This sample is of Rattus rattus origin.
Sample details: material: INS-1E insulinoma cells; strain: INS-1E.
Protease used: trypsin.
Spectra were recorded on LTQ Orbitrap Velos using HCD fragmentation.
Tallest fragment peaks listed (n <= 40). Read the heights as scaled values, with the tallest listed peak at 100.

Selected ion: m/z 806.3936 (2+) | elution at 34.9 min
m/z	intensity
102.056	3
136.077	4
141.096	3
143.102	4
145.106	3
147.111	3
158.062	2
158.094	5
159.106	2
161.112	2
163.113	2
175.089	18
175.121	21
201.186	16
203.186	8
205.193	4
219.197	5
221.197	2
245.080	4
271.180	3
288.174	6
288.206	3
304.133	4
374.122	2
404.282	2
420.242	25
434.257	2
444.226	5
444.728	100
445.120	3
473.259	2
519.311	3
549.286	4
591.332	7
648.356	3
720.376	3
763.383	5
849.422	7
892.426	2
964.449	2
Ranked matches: {"(itraq8)-DVEDEETW(ox)IR": "favoured, 75%", "another sequence or form": "outside chance, 25%"}
Identified fragments: imm(E) at 102.056; y1-17 at 158.094; y1 at 175.121; y2-17 at 271.180; y2 at 288.206; int(EDE) at 374.122; b1 at 420.242; y3-17 at 473.259; b2 at 519.311; y4 at 591.332; b3 at 648.356; y5 at 720.376; b4 at 763.383; y6 at 849.422; b5 at 892.426; y7 at 964.449